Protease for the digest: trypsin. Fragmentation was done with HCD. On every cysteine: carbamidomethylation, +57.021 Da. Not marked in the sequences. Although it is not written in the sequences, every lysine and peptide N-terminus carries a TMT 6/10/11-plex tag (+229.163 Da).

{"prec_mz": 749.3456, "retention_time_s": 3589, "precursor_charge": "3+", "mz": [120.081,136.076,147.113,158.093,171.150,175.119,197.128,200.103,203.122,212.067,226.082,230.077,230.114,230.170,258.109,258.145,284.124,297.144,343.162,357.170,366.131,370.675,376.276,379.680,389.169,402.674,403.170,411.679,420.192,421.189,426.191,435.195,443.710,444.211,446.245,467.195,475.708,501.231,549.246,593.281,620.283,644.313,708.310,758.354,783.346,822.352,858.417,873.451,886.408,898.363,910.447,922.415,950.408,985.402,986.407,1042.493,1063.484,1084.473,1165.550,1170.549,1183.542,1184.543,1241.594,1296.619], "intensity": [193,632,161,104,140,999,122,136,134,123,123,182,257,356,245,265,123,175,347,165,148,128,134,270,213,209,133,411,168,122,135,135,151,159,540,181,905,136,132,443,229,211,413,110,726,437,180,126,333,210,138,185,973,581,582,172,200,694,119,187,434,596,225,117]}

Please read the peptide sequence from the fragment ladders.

At charge 3+, a precursor m/z of 749.3456 gives a neutral mass of 2245.015 Da.

In the y series, reading runs from the C-terminus and begins at water plus a proton (19.018):
y1 175.119: +156.101 = R
y3 421.189: +246.070 = tentatively D + M, order unknown
y4 549.246: +128.057 = Q
y5 620.283: +71.037 = A
y6 783.346: +163.063 = Y
y8 985.402: +202.056 = tentatively D + S, order unknown
y9 1084.473: +99.071 = V
y10 1183.542: +99.069 = V
y11 1296.619: +113.077 = L/I
Mass difference, last y ion to MH+: 949.40 = a gap of unknown composition

From the N-terminus, the b series, with one proton (1.007) as its origin:
b2 446.245: +445.238 = tentatively D + T, or E + S, after taking off the terminal +229.16, order unknown
b3 593.281: +147.036 = M(+15.99)
b4 708.310: +115.029 = D
b5 822.352: +114.042 = N
b6 950.408: +128.056 = Q
b7 1063.484: +113.076 = L/I

These singly charged ions give only part of the sequence: [445.238]M(ox)DNQLVV[202.056]YAQ[246.070]R. Mass does not tell L from I, so L stands for either.

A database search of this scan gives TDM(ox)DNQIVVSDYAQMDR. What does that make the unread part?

445.238 Da is (tmt)-TD, whose residues add up to 445.238.
202.056 Da is SD, whose residues add up to 202.059.
246.070 Da is MD, whose residues add up to 246.067.
Its calculated mass is 2245.019 Da, and the precursor gives 2245.015.

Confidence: 0.99
Peak labels:
y_1+	175.119
y_3+	421.189
y_4+	549.246
y_5+	620.283
y_6+	783.346
y_8+	985.402
y_9+	1084.473
y_10+	1183.542
y_11+	1296.619
b_2+	446.245
b_3+	593.281
b_4+	708.310
b_5+	822.352
b_6+	950.408
b_7+	1063.484
y_1-NH3+	158.093
b_4-CH4SO+	644.313
b_5-CH4SO+	758.354
b_6-CH4SO+	886.408
a_6+	922.415
int. AQ	200.103
int. DN	230.077
int. SDY	366.131
imm Y	136.076
whole tag	230.170
y_8+ iso1	986.407
y_10+ iso1	1184.543